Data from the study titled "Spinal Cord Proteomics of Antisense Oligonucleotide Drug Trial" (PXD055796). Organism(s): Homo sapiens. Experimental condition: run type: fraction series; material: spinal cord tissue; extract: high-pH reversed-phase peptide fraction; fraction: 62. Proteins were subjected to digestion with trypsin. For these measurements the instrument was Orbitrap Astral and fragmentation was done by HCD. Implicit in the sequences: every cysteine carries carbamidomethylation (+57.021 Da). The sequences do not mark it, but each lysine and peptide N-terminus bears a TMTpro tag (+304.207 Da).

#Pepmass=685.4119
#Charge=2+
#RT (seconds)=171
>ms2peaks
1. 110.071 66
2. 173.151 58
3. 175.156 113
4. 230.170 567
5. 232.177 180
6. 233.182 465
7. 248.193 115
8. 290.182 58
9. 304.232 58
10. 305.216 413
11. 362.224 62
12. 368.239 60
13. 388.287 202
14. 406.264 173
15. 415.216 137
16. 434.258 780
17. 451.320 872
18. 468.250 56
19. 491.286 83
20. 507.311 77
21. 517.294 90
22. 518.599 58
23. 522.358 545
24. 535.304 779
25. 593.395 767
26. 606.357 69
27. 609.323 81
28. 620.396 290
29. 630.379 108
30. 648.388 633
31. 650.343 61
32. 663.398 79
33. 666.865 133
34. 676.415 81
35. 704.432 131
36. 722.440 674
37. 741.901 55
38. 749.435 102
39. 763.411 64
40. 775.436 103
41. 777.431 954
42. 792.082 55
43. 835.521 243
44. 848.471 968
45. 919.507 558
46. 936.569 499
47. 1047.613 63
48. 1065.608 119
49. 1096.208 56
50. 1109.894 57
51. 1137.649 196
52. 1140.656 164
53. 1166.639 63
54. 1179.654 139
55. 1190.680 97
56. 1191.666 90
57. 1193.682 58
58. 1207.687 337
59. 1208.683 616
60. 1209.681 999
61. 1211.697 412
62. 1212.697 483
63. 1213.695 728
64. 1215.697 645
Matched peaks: 451.320 (y1), 522.358 (y2), 593.395 (y3), 722.440 (y4), 835.521 (y5), 936.569 (y6), 434.258 (b1), 535.304 (b2), 648.388 (b3), 777.431 (b4), 848.471 (b5), 919.507 (b6), 704.432 (y4-H2O), 517.294 (b2-H2O), 630.379 (b3-H2O), 406.264 (a1), 507.311 (a2), 620.396 (a3), 749.435 (a4), 676.415 (precursor-H2O++), 415.216 (int TIEA), 305.216 (intact tag)
Possible peptides: {"ETIEAAK": "99%"}
Mods: only the fixed ones
Precursor error: -1.3 ppm
Matched intensity: 55%
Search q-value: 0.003
Observed mass: 1368.809 Da
Order taken from the database: none